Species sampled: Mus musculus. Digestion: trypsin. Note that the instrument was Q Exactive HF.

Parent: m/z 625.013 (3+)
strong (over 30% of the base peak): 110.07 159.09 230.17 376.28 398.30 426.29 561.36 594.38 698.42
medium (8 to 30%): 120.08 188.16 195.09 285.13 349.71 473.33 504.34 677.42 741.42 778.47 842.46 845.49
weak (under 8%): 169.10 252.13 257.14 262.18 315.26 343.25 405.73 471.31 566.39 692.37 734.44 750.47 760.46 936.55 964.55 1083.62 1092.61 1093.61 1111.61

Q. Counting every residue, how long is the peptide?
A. 12 amino acid residues.

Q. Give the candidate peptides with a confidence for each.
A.
* [+229.1629]-PVPAM[+15.9949]TWFHGQK[+229.1629], high, 99%

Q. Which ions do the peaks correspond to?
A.
ion	m/z
intact tag	230.17
y3	561.36
H immonium	110.07
W immonium	159.09
b2	426.29
y1	376.28
b4	594.38
a2	398.30
y4	698.42
F immonium	120.08
y4++	349.71
b6-CH4SO	778.47
b5-CH4SO	677.42
y2	504.34
y5	845.49
b6	842.46
int(HG)	195.09
b5	741.42
int(FH)	285.13
a4	566.39
b7-CH4SO	964.55
int(PA)	169.10
int(FH-CO)	257.14
b8-CH4SO	1111.61

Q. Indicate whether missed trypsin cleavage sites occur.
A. No missed sites.

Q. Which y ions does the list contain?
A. y1, y2, y3, y4 and y5.

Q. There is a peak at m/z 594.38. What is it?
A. m/z 594.38 represents b4, namely the first 4 residues (PVPA), charge 1+.

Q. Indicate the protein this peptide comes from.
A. Titin (Ttn, A2ASS6), residues 32445 to 32456.